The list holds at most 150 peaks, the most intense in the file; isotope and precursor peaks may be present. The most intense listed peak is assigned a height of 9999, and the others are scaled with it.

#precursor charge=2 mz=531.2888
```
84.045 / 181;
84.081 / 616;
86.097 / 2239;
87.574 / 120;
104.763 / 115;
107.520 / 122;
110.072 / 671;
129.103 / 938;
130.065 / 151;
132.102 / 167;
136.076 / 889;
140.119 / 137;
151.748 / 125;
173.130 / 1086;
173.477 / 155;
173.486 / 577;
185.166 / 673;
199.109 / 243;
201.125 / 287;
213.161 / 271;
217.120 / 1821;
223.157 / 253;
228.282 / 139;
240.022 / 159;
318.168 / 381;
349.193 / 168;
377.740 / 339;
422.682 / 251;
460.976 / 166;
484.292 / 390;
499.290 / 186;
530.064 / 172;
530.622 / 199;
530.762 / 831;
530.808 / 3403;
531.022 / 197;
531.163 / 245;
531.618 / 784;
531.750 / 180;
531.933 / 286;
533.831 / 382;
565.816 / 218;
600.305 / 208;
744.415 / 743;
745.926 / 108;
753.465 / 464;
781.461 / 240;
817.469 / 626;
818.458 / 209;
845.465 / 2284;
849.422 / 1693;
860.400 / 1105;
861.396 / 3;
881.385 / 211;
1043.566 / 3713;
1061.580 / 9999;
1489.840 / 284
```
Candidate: IVDRLM(ox)TPT
Confidence: 99%
Modified residues: oxidation on M6; Formula: C45H80N12O15S; Calculated monoisotopic mass: 1060.5587 Da; Precursor mass error: +4.1 ppm; Intensity explained: 51%; Cleavages seen: 4 of 8; Order not fixed by the main ion series: I1-V2, D3-R4, L5-M6, P8-T9
Peak assignments: 1061.580 p, 845.465 b7, 86.097 imm(L/I), 217.120 y2, 849.422 y7, 744.415 b6, 185.166 a2, 817.469 a7, 484.292 b4, 318.168 y3, 213.161 b2, 199.109 y2-18, 781.461 b7-64, 499.290 p-64^2

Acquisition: Sampled organism(s): Homo sapiens. The peptides went into the measurement without being digested by a protease. Analysis was carried out on Orbitrap Fusion.